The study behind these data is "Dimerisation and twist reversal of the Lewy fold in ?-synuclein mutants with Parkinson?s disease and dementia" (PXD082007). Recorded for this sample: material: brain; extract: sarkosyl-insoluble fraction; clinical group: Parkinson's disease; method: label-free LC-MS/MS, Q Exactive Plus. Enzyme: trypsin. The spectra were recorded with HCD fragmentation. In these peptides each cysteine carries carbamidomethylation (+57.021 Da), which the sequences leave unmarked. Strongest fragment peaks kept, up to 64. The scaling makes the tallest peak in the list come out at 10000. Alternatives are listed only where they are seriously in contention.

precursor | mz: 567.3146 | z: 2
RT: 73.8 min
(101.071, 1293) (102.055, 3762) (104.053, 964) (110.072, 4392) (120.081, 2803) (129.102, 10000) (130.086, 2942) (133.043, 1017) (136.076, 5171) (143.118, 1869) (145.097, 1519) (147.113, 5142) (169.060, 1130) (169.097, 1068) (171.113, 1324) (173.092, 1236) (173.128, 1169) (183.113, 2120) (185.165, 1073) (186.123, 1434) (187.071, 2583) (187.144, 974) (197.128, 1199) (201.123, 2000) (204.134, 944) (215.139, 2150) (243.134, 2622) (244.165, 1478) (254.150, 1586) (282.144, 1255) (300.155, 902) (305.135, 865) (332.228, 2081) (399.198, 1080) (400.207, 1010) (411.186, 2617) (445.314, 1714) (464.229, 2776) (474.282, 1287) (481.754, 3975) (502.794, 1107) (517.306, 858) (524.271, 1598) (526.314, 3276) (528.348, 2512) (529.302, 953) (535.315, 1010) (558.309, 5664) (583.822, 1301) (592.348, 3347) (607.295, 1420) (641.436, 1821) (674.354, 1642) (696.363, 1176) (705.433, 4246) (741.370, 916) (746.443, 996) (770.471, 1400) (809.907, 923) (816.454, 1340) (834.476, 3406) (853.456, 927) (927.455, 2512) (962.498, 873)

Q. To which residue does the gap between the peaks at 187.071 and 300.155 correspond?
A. The distance between the peaks is 113.084, which fits the residue mass of leucine or isoleucine (L/I), 113.084.

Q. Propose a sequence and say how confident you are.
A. EGLEIM[Oxidation]IGKK
Certainty: 0.99

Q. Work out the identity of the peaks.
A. 129.102 is y1-H2O, 558.309 is parent-H2O++, 147.113 is y1, 705.433 is y6, 102.055 is a1, 834.476 is y7, 592.348 is y5, 130.086 is y1-NH3, 411.186 is b4-H2O, 187.071 is b2, 528.348 is y5-CH4SO, 332.228 is y3, 641.436 is y6-CH4SO, 445.314 is y4, 524.271 is b5-H2O, 770.471 is y7-CH4SO, 474.282 is y8++, 282.144 is b3-H2O, 169.060 is b2-H2O, 502.794 is y9++, 535.315 is parent-CH4SO++, 104.053 is M immonium, 300.155 is b3